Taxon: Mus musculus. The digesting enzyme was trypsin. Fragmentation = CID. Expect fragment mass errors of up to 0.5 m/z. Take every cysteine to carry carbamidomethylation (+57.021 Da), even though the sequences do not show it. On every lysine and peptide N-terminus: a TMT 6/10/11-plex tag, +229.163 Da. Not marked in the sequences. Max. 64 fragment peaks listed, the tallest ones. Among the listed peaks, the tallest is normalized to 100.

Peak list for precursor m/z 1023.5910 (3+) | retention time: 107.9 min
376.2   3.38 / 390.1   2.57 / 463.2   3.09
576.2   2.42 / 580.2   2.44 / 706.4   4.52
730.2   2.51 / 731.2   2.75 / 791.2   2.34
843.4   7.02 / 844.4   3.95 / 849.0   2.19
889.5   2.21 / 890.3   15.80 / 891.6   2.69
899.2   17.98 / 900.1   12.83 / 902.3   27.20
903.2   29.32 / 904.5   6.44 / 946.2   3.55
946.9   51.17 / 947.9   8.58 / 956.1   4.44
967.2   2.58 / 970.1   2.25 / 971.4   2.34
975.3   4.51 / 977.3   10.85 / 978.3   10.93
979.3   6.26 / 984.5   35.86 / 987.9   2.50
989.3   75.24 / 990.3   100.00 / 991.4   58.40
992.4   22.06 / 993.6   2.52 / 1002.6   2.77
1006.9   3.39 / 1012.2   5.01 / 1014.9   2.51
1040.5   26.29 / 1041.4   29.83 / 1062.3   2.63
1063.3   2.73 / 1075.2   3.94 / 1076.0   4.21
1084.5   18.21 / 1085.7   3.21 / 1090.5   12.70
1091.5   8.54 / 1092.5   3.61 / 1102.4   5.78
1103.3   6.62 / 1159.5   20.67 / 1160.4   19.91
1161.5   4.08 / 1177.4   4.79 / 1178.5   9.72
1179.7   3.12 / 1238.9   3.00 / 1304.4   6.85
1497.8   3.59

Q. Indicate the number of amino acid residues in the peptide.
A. A total of 24 residues.

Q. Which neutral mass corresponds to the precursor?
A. Subtract 1.00728 from the m/z and multiply the result by 3: 3067.751 Da.

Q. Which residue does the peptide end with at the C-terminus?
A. Lysine, symbol K.

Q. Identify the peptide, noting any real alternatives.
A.
* CLQVLFPPAQIAQTLGISPTQLSK | 99%

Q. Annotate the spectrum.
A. y1 (376.2) | b1 (390.1) | y2 (463.2) | y3 (576.2) | y9^2+ (580.2) | b4 (730.2) | b14-H2O^2+ or b14-NH3^2+ (890.3) | b14^2+ (899.2) | y6 (902.3) | b15-H2O^2+ or b15-NH3^2+ (946.9) | y7-H2O (971.4) | b16^2+ (984.5) | y7 (989.3) | b6 (990.3) | b17^2+ or y18^2+ (1040.5) | y8-H2O or b18^2+ (1084.5) | y8 (1102.4) | y9 (1159.5)

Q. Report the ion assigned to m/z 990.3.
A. That's b6 at m/z 990.3, in other words the first 6 residues (CLQVLF), charge 1+.

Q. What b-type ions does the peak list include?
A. b1, b4, b6, b14 and b16.

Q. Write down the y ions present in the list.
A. y1, y2, y3, y6, y7, y8 and y9.